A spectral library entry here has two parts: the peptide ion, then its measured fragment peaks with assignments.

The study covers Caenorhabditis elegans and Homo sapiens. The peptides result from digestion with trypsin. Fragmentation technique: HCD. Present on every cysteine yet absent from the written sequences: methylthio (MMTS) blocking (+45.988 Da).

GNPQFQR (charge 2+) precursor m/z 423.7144
  [110.07,8]
  [115.05,8]
  [115.09,21]
  [120.08,9] <imm. F>
  [127.05,50]
  [129.10,51]
  [130.09,12]
  [136.08,8]
  [147.11,13]
  [155.05,28] <b2-NH3>
  [155.08,16]
  [157.10,9]
  [172.07,23] <b2>
  [175.12,39] <y1>
  [185.09,8]
  [198.12,9] <internal PQ-CO>
  [201.03,14]
  [209.99,14]
  [224.10,7]
  [226.12,38] <internal PQ>
  [249.04,11]
  [252.10,8] <b3-NH3>
  [262.15,21]
  [269.12,11] <b3>
  [286.15,11] <y2-NH3>
  [303.18,15] <y2>
  [313.10,9]
  [329.67,16] <y5-NH3++>
  [338.18,42] <y5++>
  [343.16,8]
  [357.12,11]
  [433.22,9] <y3-NH3>
  [450.25,79] <y3>
  [560.30,7] <y4-H2O>
  [561.28,28] <y4-NH3>
  [578.30,75] <y4>
  [591.31,9]
  [658.33,8] <y5-NH3>
  [662.35,14]
  [675.36,100] <y5>
Confidence: confident

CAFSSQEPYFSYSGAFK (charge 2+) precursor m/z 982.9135
  [120.08,74] <imm. F>
  [129.10,4] <y1-H2O>
  [130.09,5] <y1-NH3>
  [136.08,9] <imm. Y>
  [147.11,11] <y1>
  [169.13,11]
  [193.05,13] <a2>
  [193.10,9]
  [197.13,5]
  [199.11,9] <internal EP-CO>
  [216.10,9] <internal SQ>
  [221.04,29] <b2>
  [221.09,17]
  [227.10,16] <internal EP>
  [235.11,12] <internal FS>
  [258.11,13] <internal QE>
  [294.18,9] <y2>
  [323.09,9]
  [332.16,5]
  [368.11,11] <b3>
  [422.24,12] <y4>
  [509.27,20] <y5>
  [671.88,4]
  [672.33,13] <y6>
  [759.36,25] <y7>
  [906.44,18] <y8>
  [1007.51,8]
  [1008.52,10]
  [1149.52,10] <y10-NH3>
  [1166.55,100] <y10>
  [1207.63,4]
  [1208.63,12]
  [1250.64,4]
  [1277.58,9] <y11-H2O>
  [1295.60,15] <y11>
  [1404.75,21]
  [1406.61,5] <y12-NH3>
  [1510.68,8] <y13>
  [1597.71,5] <y14>
  [1630.84,10]
Confidence: confident

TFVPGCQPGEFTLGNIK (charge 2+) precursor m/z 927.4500
  [120.08,7] <imm. F>
  [126.06,4]
  [129.10,6] <y1-H2O>
  [136.08,4]
  [147.11,4] <y1>
  [155.08,9] <internal PG>
  [175.12,12]
  [204.09,3]
  [212.10,6]
  [221.13,34] <a2>
  [249.12,41] <b2>
  [286.15,5]
  [303.18,100]
  [304.08,9] <internal PGC>
  [321.10,9]
  [348.19,3] <b3>
  [404.14,7]
  [431.26,6] <y4>
  [432.14,23] <internal PGCQ>
  [439.23,4]
  [510.27,4]
  [544.35,4] <y5>
  [566.37,8]
  [625.29,5]
  [645.39,4] <y6>
  [753.86,16] <y14++>
  [792.46,6] <y7>
  [867.43,4]
  [893.41,3]
  [909.45,6]
  [910.44,22]
  [978.53,3] <y9>
  [999.48,13]
  [1075.58,49] <y10>
  [1186.61,4] <y11-NH3>
  [1247.51,3]
  [1370.77,3]
  [1409.65,6] <y13>
  [1489.69,3] <y14-NH3>
  [1506.71,21] <y14>
Confidence: confident

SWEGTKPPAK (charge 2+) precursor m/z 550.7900
  [110.07,5]
  [115.05,22]
  [126.05,4]
  [129.07,5]
  [129.10,27] <y1-H2O>
  [130.07,12]
  [130.09,8] <y1-NH3>
  [132.08,33]
  [136.08,10]
  [147.11,12] <y1>
  [159.09,9] <imm. W>
  [169.10,5] <internal PA>
  [170.06,4]
  [173.13,5]
  [175.12,5]
  [186.12,5]
  [187.09,31]
  [187.11,5]
  [210.01,7]
  [210.02,8]
  [239.09,6]
  [244.17,9]
  [246.12,83] <a2>
  [274.12,47] <b2>
  [284.16,14]
  [299.21,5]
  [300.19,5]
  [315.20,15] <y3>
  [394.24,13] <y4-H2O>
  [412.25,100] <y4>
  [495.26,5]
  [513.27,3]
  [540.35,7] <y5>
  [641.40,4] <y6>
  [663.34,4]
  [680.41,4] <y7-H2O>
  [698.42,33] <y7>
  [773.38,6]
  [809.45,14] <y8-H2O>
  [827.46,37] <y8>
Confidence: confident

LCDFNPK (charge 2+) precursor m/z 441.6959
  [110.07,14]
  [113.11,4]
  [114.09,4]
  [116.07,4]
  [120.08,30] <imm. F>
  [122.01,4]
  [123.08,5]
  [129.10,33] <y1-H2O>
  [130.09,18] <y1-NH3>
  [133.09,9]
  [136.08,12]
  [142.07,9]
  [143.12,10]
  [147.11,25] <y1>
  [155.12,4]
  [157.13,4]
  [171.11,3]
  [173.13,4]
  [175.12,12]
  [187.09,20]
  [209.89,35]
  [226.15,16] <y2-H2O>
  [235.09,38] <a2>
  [235.11,4] <internal DF-CO>
  [244.17,100] <y2>
  [247.03,10]
  [256.36,3]
  [262.12,5] <internal FN>
  [263.09,3] <b2>
  [263.10,5] <internal DF>
  [313.19,5]
  [341.18,15] <y3-NH3>
  [358.21,11] <y3>
  [412.10,3] <internal CDF>
  [424.20,3]
  [424.23,3]
  [505.28,27] <y4>
  [526.14,3] <internal CDFN>
  [620.30,42] <y5>
  [769.30,59] <y6>
Confidence: confident

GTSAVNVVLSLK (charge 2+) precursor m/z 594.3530
  [113.07,25]
  [129.10,40] <y1-H2O>
  [130.09,24] <y1-NH3>
  [131.08,52] <a2>
  [133.09,18]
  [141.07,27] <b2-H2O>
  [144.07,12]
  [147.11,30] <y1>
  [159.08,53] <b2>
  [186.12,15] <internal VN-CO>
  [189.09,12] <internal TS>
  [209.06,44]
  [209.07,12]
  [210.09,62]
  [213.12,13]
  [214.12,42] <internal VN>
  [228.10,62] <b3-H2O>
  [240.13,18] <internal SAV-H2O>
  [258.14,15] <internal SAV>
  [260.20,14] <y2>
  [281.12,21]
  [298.14,20]
  [299.13,40] <b4-H2O>
  [313.19,40] <internal VNV>
  [316.15,14]
  [317.14,14] <b4>
  [324.23,12]
  [347.23,56] <y3>
  [446.26,14]
  [452.32,13]
  [460.31,51] <y4>
  [495.29,12]
  [559.38,54] <y5>
  [658.45,32] <y6>
  [672.36,42]
  [772.49,100] <y7>
  [783.38,13]
  [871.56,61] <y8>
  [942.60,27] <y9>
  [1029.63,31] <y10>
Confidence: confident